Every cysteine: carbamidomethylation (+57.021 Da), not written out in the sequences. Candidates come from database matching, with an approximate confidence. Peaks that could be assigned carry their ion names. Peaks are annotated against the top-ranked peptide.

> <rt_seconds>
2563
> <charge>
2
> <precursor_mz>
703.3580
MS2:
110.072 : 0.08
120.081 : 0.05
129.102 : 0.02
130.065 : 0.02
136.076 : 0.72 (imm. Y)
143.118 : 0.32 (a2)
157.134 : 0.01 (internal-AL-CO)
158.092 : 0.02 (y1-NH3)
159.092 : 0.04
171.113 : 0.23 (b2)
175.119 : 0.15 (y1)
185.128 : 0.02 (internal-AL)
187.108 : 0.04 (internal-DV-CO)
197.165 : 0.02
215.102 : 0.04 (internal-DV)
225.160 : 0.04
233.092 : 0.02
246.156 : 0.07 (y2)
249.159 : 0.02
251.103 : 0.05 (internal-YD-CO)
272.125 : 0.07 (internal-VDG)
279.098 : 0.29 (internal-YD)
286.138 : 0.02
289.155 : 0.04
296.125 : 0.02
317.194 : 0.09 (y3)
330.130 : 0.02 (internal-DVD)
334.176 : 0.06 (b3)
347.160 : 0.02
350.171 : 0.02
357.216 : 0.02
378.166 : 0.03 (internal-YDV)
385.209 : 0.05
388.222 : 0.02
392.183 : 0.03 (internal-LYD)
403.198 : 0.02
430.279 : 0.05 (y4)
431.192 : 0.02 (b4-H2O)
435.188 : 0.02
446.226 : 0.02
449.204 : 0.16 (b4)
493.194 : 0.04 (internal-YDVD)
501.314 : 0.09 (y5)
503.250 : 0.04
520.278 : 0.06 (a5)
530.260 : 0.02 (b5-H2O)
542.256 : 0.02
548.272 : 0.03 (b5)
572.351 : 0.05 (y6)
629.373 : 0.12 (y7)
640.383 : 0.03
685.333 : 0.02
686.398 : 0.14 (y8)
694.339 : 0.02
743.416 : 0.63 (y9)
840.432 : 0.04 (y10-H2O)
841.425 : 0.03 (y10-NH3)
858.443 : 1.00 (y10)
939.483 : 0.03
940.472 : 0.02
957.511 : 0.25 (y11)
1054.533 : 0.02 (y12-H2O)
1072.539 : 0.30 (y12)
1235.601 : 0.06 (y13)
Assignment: GLYDVDGGGAALAAR
Est. probability: 99%
Modified residues: none; Formula: C60H96N18O21; Precursor mass error: +1.2 ppm; Protein: Glutamate synthase, large subunit (gltB, Q0RFY3); Location: 607-621; Stretches of unproven order: G1-L2

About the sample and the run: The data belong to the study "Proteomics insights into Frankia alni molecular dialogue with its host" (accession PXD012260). The origin of the sample is Frankia alni ACN14a. Sample details: strain: ACN14a. Proteins were proteolysed with trypsin. Spectra were acquired on Q Exactive.